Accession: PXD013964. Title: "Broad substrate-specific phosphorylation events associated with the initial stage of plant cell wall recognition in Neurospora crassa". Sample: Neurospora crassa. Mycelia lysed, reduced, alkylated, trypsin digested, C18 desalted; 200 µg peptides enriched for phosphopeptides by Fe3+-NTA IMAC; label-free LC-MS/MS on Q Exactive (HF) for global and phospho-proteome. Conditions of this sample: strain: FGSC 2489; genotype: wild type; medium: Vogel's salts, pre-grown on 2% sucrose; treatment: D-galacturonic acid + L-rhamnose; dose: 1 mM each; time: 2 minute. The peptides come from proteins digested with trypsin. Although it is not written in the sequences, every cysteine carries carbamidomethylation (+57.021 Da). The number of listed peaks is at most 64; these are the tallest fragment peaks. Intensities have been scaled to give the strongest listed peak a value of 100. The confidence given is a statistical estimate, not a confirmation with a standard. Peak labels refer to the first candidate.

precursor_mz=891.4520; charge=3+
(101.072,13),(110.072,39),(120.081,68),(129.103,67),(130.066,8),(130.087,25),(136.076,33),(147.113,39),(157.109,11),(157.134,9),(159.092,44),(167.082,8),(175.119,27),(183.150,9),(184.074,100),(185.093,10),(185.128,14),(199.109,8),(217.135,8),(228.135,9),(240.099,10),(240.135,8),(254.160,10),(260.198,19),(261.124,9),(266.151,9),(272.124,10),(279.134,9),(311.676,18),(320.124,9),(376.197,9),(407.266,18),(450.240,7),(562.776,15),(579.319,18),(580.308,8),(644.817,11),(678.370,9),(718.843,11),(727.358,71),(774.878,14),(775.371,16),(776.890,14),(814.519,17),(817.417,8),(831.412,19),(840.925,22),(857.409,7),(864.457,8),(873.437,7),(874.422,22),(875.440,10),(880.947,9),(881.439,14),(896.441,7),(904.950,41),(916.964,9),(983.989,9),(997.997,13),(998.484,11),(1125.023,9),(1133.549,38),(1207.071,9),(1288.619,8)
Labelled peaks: Q immonium (101.072), F immonium (120.081), y(1)-H2O (129.103), y(1)-NH3 (130.087), y(1) (147.113), W immonium (159.092), int VQ (228.135), b(2) (254.160), y(2) (260.198), int VGD (272.124), b(5)++ (311.676), int GDF (320.124), b(6)++ (376.197), y(3) (407.266), b(9)++ (562.776), y(5) (579.319), y(6) (678.370), b(12)-NH3++ (718.843), b(12)++ (727.358), b(13)++ (776.890), b(14)++ (840.925), y(7) (864.457), b(7)-NH3 (881.439), b(15)-NH3++ (896.441), b(15)++ (904.950), b(16)++ (997.997), b(19)-NH3++ (1125.023), b(19)++ (1133.549), b(20)++ (1207.071)
Peptide candidates:
1) RPPRDEFPEITDVQQWVGDFLK (0.99)
Mods: none
Calculated monoisotopic mass: 2671.3395 Da
Explained intensity: 56%
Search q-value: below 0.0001
Protein: Chromosome segregation protein Cse1 (NCU04104, Q1K6V2)
Protein positions: 907-928
Order not fixed by the main ion series: R1-P2, P3-D5, F7-E9, I10-D12, G18-D19